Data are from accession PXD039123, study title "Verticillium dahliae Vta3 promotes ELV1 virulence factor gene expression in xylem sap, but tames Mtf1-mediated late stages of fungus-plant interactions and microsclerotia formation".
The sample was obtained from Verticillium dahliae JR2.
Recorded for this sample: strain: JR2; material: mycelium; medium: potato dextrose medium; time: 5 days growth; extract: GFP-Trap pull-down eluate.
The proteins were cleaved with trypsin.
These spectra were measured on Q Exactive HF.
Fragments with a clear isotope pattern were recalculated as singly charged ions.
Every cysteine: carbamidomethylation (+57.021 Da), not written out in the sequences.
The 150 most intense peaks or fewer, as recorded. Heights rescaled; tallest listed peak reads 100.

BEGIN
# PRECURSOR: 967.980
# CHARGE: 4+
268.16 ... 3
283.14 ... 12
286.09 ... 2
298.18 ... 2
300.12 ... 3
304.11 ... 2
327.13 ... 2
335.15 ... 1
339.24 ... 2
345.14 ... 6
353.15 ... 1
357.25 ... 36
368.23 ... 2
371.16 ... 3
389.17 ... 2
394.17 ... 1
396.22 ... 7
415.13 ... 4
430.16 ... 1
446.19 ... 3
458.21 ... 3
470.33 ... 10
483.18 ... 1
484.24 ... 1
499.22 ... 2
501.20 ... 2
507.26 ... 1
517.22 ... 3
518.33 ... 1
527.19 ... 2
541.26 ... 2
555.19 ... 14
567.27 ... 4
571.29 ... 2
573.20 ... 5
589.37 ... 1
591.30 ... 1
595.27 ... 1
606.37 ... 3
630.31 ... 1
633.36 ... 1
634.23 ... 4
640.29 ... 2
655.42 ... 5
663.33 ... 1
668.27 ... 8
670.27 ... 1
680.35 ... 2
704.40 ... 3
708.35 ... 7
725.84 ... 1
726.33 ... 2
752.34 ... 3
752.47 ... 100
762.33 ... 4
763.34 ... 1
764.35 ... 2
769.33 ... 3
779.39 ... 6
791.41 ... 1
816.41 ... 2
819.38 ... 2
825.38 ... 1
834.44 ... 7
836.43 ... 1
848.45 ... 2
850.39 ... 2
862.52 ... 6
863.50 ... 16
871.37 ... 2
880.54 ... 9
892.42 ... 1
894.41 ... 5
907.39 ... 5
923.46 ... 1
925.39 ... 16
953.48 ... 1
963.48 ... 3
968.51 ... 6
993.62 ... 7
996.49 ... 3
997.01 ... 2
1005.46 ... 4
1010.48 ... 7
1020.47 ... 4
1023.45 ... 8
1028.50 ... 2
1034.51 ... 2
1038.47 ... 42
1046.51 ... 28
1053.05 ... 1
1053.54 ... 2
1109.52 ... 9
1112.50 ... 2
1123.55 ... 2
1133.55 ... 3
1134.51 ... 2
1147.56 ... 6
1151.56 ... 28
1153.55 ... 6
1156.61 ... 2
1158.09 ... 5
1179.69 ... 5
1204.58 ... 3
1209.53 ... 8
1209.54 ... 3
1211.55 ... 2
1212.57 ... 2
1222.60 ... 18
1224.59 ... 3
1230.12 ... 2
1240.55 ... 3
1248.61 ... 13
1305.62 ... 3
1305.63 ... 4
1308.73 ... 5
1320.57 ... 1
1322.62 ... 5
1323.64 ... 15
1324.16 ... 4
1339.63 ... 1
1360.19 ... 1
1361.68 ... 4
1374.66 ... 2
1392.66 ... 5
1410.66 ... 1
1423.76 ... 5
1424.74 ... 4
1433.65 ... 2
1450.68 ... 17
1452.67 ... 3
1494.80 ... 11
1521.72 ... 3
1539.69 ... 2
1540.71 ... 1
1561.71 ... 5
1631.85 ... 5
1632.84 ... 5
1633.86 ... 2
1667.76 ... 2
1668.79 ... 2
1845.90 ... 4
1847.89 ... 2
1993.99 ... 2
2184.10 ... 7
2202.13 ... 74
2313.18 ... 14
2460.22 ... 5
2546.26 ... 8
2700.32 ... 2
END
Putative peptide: STDGSADKYLIATSEQPLSCLHADEWLQPGQLPIK
Estimated confidence: 0.99
PTMs: only the fixed ones | Chemical formula: C170H266N44O57S | Protein: serine--tRNA ligase (BJF96_g4712, A0A2J8DV40) | Taxon: Verticillium dahliae | Neutral mass: 3867.891 Da | Order not fixed by the main ion series: S1-D3, G4-D7, E15-Q16, L18-L21, W26-Q28, G30-Q31, P33-K35
Peak identities:
357.25 → y3
470.33 → y4
655.42 → y6
752.47 → y7
1179.69 → y10
1308.73 → y11
1423.76 → y12
1494.80 → y13
1631.85 → y14
1053.05 → y18++
2202.13 → y19
1230.12 → y21++
2546.26 → y22
1324.16 → y23++
304.11 → b3
634.23 → b7
762.33 → b8
925.39 → b9
1038.47 → b10
1151.56 → b11
1222.60 → b12
1323.64 → b13
1410.66 → b14
1667.76 → b16
339.24 → y3-H2O
863.50 → y8-NH3
2184.10 → y19-H2O
2313.18 → y20-NH3
1156.61 → y20-H2O++
2700.32 → y24-H2O
430.16 → b5-H2O
501.20 → b6-H2O
907.39 → b9-H2O
1020.47 → b10-H2O
1133.55 → b11-H2O
567.27 → b11-H2O++
1204.58 → b12-H2O
1305.63 → b13-H2O
1392.66 → b14-H2O
1521.72 → b15-H2O
825.38 → b16-H2O++
1010.48 → a10
963.48 → p-H2O++++
283.14 → int QPG
298.18 → int PLS
327.13 → int SEQ-H2O
345.14 → int SEQ
389.17 → int ATSE
396.22 → int LQPG
458.21 → int PLSC
518.33 → int KYLI
571.29 → int PLSCL
708.35 → int PLSCLH
1632.84 → y14 isotope
1633.86 → y14 2nd isotope